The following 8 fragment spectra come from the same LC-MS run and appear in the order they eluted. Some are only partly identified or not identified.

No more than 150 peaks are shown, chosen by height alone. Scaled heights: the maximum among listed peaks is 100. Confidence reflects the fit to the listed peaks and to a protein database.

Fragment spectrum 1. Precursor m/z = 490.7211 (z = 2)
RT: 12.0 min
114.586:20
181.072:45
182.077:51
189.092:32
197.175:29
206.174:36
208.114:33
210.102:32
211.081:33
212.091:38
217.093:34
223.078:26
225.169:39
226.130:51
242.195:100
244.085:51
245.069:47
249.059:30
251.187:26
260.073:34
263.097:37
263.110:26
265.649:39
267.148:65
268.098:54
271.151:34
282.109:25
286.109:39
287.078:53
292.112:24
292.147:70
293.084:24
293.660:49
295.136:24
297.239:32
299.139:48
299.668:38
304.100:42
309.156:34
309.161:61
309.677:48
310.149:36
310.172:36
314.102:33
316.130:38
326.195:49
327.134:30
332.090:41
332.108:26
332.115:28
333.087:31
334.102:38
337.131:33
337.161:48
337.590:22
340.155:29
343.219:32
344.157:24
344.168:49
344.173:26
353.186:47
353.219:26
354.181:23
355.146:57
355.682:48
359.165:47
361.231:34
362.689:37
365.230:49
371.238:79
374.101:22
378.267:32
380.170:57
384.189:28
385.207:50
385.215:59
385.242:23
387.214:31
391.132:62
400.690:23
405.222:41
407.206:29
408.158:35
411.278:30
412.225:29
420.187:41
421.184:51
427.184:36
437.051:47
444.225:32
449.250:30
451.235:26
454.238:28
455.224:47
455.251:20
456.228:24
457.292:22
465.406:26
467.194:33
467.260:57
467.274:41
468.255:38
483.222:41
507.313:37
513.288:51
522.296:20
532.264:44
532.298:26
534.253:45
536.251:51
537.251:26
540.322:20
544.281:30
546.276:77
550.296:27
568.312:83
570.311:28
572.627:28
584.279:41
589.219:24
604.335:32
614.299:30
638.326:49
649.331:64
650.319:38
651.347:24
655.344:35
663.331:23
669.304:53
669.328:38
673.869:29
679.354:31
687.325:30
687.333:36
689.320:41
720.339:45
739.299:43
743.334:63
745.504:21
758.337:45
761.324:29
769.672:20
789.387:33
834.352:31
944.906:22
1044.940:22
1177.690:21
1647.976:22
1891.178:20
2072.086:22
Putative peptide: DSELKNM[Oxidation]Q
Confidence in the match: 90%
Alternatives: none
Assigned peaks:
ion	m/z
b3-18	314.102
b3	332.108
y3-64	344.157
b6(2+)	344.168
y3-17	391.132
y3	408.158
b4-18	427.184
y4	536.251
y4+i	537.251
y5	649.331
b6-18	669.328
b6	687.333
b7	834.352

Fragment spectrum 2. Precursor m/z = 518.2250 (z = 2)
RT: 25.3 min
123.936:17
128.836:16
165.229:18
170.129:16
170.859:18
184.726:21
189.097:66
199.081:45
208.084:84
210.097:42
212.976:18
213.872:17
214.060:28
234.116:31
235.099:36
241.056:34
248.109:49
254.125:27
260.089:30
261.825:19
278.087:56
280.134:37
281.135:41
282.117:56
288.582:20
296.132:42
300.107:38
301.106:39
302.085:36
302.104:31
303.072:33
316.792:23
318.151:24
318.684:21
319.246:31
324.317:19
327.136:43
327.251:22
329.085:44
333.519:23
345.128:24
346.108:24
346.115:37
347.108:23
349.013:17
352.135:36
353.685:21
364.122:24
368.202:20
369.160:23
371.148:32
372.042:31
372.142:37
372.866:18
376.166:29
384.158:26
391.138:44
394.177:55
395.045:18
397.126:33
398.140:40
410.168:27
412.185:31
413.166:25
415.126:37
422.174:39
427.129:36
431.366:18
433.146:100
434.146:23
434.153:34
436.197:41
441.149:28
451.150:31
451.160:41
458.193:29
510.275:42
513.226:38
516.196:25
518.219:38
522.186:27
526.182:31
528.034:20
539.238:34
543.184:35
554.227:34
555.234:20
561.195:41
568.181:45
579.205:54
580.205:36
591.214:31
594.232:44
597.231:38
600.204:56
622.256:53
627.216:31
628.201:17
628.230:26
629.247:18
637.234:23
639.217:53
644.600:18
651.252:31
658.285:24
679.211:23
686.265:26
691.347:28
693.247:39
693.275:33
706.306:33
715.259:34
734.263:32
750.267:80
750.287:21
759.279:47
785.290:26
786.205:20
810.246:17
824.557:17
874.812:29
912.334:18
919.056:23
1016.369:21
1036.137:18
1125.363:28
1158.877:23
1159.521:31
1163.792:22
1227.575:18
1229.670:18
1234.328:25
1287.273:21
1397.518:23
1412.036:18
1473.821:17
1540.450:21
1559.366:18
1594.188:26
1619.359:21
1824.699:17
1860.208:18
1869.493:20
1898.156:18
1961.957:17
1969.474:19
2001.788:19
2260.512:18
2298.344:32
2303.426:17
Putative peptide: DTM[Oxidation]SAGGGGPLG
Confidence in the match: 90%
Alternatives: none
Assigned peaks:
ion	m/z
b3-18	346.108
b3	364.122
b4-18	433.146
b4-18+i	434.146
b4-18+i	434.153
b4	451.150
p(2+)	518.219
b5	522.186
b6-18	561.195
b6	579.205
b6+i	580.205
b8-64	629.247
b8	693.247
b9	750.267

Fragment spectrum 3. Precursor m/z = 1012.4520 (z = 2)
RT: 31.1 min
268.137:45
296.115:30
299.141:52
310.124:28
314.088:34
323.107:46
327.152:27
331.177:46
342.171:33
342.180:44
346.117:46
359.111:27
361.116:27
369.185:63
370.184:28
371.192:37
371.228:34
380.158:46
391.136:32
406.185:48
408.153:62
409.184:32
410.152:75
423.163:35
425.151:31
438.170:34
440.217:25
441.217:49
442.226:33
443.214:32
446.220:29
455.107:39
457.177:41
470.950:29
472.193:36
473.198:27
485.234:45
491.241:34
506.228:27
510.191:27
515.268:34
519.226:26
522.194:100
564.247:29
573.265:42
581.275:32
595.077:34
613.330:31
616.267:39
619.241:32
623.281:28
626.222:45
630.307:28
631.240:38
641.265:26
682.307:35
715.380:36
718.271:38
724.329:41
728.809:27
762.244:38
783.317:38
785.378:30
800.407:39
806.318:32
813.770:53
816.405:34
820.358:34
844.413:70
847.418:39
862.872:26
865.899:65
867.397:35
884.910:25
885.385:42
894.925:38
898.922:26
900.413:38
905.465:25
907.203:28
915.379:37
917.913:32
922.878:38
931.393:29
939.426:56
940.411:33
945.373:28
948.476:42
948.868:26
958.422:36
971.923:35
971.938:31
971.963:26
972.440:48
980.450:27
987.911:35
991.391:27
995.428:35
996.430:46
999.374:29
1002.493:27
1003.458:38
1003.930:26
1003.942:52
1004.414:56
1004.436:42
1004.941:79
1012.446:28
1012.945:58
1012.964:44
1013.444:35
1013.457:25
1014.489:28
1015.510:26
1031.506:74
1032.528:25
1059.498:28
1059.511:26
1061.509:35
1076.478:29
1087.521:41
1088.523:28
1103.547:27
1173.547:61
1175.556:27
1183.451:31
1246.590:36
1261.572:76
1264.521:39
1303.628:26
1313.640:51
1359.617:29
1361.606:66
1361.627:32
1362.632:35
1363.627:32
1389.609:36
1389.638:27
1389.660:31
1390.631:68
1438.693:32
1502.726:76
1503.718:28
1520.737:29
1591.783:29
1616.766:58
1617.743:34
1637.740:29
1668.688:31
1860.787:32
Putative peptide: DGLTAERTSQNSELNNM[Oxidation]Q
Confidence in the match: 90%
Alternatives: none
Assigned peaks:
ion	m/z
y3	408.153
b5-18	440.217
y4	522.194
b8	844.413
b16(2+)	865.899
y16-17(2+)	917.913
b17(2+)	939.426
p-64(2+)	980.450
p-18(2+)	1003.458
p-17(2+)	1003.942
p-17(2+)+i	1004.436
p-17(2+)+2i	1004.941
p(2+)	1012.446
p(2+)+i	1012.945
p(2+)+2i	1013.444
a10	1031.506
b10	1059.498
b11	1173.547
y11-17	1264.521
a13	1361.627
a13+i	1362.632
a13+2i	1363.627
b13	1389.609
b14	1502.726
b14+i	1503.718
b15	1616.766
y14	1637.740
b17-17	1860.787

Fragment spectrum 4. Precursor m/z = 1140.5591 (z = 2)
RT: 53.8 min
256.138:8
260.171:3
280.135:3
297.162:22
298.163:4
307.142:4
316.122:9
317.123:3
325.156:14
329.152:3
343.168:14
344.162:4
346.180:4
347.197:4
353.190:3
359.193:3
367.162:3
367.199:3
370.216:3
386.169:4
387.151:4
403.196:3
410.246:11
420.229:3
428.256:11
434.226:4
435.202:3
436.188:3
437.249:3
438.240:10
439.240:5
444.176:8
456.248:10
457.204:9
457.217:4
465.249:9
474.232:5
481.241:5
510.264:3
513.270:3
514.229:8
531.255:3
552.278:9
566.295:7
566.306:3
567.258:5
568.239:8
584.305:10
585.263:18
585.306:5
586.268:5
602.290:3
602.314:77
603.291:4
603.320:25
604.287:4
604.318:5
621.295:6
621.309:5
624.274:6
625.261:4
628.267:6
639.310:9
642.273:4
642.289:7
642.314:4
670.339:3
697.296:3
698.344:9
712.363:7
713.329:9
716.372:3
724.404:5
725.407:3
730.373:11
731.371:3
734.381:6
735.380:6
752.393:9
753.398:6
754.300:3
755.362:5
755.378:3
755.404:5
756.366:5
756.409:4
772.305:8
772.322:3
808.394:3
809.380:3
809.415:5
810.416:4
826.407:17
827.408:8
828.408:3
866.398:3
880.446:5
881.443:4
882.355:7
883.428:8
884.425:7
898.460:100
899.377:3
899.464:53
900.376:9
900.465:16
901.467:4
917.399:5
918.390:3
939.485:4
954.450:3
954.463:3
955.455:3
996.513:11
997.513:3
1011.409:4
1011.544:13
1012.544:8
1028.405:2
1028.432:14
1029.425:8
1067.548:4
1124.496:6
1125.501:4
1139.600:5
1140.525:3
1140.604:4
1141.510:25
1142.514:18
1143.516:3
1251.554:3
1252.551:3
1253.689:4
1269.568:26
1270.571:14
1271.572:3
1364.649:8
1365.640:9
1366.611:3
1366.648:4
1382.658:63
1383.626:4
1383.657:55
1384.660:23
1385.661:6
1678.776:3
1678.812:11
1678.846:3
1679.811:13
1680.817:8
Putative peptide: DAEAGPSGSQQLQIPAQPASSLGA
Confidence in the match: 99%
Alternatives: none
Assigned peaks:
ion	m/z
y4	347.197
ASSL internal	359.193
b4	387.151
y5	434.226
b5	444.176
PASSL internal	456.248
PSGSQ internal	457.204
PAQPA internal	465.249
PASSLG internal	513.270
PAQPAS internal	552.278
y7-18	584.305
PSGSQQ internal	585.263
y7-18+i	585.306
PSGSQQ internal+i	586.268
y7	602.314
y7+i	603.320
y7+2i	604.318
b7	628.267
y8-18	712.363
y8	730.373
y8+i	731.371
b9-18	754.300
b9	772.305
y10-18	880.446
y10-18+i	881.443
b10-18	882.355
y10	898.460
y10+i	899.464
b10	900.376
y10+2i	900.465
y10+3i	901.467
b11-17	1011.409
y11	1011.544
y11+i	1012.544
b11	1028.432
b12-17	1124.496
b12-17+i	1125.501
b13-18	1251.554
b13-17	1252.551
b13	1269.568
b13+i	1270.571
b13+2i	1271.572
b14-18	1364.649
b14-17	1365.640
b14-17+i	1366.648
b14	1382.658
b14+i	1383.657
b14+2i	1384.660
b14+3i	1385.661
b17	1678.812
b17+i	1679.811
b17+2i	1680.817

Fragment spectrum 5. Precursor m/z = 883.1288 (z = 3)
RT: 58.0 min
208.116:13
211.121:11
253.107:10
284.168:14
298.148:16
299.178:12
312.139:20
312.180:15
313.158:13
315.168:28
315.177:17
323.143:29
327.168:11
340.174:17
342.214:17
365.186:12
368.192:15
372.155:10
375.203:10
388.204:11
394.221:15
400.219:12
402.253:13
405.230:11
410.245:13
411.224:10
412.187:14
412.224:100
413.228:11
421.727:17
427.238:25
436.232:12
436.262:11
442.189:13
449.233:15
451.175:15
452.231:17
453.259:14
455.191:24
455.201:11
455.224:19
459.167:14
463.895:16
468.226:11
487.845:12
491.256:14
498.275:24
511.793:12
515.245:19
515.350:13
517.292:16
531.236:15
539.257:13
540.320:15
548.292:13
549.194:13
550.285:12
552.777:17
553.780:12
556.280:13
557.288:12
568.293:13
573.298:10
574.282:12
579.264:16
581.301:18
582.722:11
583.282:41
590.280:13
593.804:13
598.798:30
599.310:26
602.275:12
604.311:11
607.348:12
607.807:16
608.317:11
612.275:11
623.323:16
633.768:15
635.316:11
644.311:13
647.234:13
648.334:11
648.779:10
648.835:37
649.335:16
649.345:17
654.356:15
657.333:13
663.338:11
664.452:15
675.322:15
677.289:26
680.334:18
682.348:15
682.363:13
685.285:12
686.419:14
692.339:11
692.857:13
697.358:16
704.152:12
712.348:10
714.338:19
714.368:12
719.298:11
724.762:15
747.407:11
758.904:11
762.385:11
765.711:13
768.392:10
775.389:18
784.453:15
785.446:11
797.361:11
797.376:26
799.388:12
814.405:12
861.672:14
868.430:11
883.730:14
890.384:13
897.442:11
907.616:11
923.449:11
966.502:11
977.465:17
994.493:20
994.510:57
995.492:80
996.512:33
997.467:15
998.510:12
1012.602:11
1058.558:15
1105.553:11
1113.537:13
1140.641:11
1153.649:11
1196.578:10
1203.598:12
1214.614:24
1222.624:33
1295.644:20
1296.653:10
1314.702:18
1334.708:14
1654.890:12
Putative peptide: DTIGQQATAQVTVIVQPENNKPPQA
Confidence in the match: 90%
Alternatives: none
Assigned peaks:
ion	m/z
y3	315.168
TIGQ internal	400.219
y4	412.224
y4+i	413.228
y8(2+)	449.233
PENN internal	455.191
b5	515.245
y5	540.320
y10-18(2+)	552.777
PENNK internal	583.282
y6	654.356
PENNKP internal	680.334
b7	714.338
y14-18(2+)	758.904
y7	768.392
b8-18	797.376
b9-18	868.430
y8	897.442
y9-17	977.465
y9	994.493
y19-17(2+)	994.510
b10-17	997.467
y20-17(2+)	1058.558
b11	1113.537
b12-18	1196.578
y11-18	1203.598
b12	1214.614
b13-18	1295.644
b13-18+i	1296.653
y12	1334.708

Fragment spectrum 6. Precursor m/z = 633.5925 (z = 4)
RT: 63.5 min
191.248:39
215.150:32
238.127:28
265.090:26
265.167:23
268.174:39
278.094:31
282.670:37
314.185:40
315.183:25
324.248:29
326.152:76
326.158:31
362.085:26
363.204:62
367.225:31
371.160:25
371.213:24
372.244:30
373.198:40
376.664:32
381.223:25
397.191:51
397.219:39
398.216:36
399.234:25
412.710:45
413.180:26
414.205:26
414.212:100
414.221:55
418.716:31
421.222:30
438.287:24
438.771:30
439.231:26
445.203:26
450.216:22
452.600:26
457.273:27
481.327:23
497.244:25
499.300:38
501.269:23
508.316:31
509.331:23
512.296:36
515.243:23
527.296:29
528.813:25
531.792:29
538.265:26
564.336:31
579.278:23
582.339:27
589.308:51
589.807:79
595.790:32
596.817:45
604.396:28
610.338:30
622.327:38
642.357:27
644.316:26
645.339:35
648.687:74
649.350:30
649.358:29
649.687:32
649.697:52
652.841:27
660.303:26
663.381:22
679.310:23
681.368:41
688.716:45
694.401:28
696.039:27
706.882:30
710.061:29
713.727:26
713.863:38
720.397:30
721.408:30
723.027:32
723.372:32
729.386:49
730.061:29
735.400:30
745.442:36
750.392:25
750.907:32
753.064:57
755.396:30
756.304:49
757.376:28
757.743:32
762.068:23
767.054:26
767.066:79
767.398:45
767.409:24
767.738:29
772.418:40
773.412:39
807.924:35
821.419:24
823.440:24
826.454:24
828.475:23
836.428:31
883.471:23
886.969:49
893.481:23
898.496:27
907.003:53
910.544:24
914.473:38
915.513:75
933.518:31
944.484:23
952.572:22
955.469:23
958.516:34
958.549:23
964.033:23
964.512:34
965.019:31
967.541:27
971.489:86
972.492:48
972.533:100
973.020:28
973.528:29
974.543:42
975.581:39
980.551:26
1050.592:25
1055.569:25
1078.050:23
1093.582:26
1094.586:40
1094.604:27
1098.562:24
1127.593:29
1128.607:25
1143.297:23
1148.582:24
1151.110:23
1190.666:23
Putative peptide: DARALTQTGGPHVKARVANPSGNLT
Confidence in the match: 90%
Alternatives: none
Assigned peaks:
ion	m/z
a3	315.183
b4	414.212
a5	499.300
b5	527.296
b6-18	610.338
b19(3+)	648.687
b13(2+)	652.841
b21(3+)	710.061
b23(3+)	767.066
b23(3+)+i	767.398
b23(3+)+2i	767.738
y15-17(2+)	772.418
b18-17(2+)	907.003
b9	914.473
b18(2+)	915.513
b10	971.489
b10+i	972.492
b19(2+)	972.533
b21-18(2+)	1055.569

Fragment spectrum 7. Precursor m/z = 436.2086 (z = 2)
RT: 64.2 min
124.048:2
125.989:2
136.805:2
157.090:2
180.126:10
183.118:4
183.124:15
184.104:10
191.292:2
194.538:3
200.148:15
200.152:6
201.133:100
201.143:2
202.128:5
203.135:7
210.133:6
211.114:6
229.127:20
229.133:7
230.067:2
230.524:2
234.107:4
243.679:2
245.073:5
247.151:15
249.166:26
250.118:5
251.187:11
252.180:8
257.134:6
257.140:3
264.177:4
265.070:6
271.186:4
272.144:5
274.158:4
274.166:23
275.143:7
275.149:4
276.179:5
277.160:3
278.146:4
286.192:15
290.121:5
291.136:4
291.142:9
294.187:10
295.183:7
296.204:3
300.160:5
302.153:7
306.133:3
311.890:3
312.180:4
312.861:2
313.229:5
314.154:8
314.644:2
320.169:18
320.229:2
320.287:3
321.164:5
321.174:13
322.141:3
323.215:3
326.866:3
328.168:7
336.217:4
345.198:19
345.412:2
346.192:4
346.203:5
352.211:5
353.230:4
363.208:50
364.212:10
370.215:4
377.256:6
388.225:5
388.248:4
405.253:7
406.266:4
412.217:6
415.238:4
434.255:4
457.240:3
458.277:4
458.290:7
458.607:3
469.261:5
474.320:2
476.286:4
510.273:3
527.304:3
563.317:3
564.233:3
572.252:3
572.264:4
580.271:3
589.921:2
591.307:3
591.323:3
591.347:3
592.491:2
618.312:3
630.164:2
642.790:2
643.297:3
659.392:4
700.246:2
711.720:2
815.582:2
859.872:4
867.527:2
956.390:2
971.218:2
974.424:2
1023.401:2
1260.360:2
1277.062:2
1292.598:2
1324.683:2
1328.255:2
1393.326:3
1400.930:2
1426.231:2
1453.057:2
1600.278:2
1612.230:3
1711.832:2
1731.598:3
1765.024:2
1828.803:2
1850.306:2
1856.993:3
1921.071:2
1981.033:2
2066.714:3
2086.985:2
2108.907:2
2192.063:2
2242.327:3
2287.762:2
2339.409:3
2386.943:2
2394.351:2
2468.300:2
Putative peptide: DLAKYIC[+45.9877]
Confidence in the match: 80%
Alternatives: none
Assigned peaks:
ion	m/z
b3	300.160
a5	563.317
y4	572.252
b5	591.307
y5	643.297

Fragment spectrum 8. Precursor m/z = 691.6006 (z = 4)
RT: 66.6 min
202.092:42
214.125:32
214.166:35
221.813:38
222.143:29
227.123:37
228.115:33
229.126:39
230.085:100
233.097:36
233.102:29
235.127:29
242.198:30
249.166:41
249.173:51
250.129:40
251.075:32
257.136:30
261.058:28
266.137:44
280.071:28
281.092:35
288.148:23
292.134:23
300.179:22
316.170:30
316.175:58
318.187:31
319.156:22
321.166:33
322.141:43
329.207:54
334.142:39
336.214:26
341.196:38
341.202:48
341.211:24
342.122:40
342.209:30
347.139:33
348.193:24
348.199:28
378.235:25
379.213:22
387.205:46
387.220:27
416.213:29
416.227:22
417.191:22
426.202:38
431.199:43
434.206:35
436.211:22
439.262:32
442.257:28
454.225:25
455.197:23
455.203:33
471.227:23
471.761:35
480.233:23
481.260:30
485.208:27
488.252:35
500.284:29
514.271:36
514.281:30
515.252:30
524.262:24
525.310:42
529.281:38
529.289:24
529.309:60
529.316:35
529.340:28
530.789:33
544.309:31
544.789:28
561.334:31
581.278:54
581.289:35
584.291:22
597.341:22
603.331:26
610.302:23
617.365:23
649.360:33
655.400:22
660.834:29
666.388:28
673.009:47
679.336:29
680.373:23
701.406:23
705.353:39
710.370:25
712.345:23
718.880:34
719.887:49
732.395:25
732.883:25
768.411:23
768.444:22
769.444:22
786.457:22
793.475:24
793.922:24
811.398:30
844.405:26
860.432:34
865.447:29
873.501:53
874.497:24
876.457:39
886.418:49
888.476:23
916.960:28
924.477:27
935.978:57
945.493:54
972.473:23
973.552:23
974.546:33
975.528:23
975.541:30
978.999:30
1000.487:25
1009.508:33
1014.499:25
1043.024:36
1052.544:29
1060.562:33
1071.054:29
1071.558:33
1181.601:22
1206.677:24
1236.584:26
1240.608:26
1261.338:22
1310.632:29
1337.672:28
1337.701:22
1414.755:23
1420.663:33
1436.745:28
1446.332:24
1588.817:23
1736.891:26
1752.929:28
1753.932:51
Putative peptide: DNQIYIAGHPAFVNYSTSQKISRPG
Confidence in the match: 90%
Alternatives: none
Assigned peaks:
ion	m/z
y6(2+)	329.207
y4	416.227
b4	471.227
y5	529.309
y10(2+)	530.789
y12-17(2+)	660.834
y19(3+)	673.009
b13-17(2+)	705.353
y13-17(2+)	710.370
y13(2+)	718.880
y7-17	768.444
y7-17+i	769.444
y16(2+)	876.457
y17-18(2+)	935.978
y9	973.552
y19-17(2+)	1000.487
y10	1060.562
b12-17	1310.632
y12	1337.672
y13	1436.745

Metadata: The sample: organism: adeno-associated virus (recombinant vector); strain: AAV serotype 5; material: purified recombinant AAV vector preparation. The digest was prepared with Asp-N. The spectra were recorded on timsTOF fleX MALDI-2.